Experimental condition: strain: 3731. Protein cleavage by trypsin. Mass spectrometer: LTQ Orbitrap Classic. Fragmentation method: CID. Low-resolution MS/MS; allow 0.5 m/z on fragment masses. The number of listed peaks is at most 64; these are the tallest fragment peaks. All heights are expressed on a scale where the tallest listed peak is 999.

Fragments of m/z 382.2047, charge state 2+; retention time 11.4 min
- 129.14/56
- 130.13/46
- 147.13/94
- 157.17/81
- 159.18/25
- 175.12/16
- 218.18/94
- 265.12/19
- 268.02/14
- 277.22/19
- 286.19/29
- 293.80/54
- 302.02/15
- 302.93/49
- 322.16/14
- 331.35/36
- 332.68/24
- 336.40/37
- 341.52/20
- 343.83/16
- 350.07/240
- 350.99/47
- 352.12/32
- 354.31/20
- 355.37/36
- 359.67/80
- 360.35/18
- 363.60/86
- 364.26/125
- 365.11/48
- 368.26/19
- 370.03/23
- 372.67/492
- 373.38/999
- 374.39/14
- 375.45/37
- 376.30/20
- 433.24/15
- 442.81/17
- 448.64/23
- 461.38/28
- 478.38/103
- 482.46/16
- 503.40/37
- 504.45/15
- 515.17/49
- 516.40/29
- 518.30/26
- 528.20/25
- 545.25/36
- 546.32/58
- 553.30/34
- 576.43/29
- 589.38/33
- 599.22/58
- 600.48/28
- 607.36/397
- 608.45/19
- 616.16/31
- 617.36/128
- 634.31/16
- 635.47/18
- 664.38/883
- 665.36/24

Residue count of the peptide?
The peptide has 7 residues.

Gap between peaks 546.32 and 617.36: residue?
The separation is 71.04, consistent with alanine (A) at residue mass 71.04.

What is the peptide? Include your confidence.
{"VGEM[Oxidation]IAK": 0.99}

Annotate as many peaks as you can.
373.38 (p-H2O(2+)), 664.38 (y6), 607.36 (y5), 617.36 (b6), 478.38 (y4), 147.13 (y1), 218.18 (y2), 157.17 (b2), 546.32 (b5), 331.35 (y3), 286.19 (b3), 461.38 (y4-NH3), 518.30 (a5), 528.20 (b5-H2O), 332.68 (y6(2+)), 665.36 (y6 13C), 608.45 (y5 13C)

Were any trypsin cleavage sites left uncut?
The peptide contains none.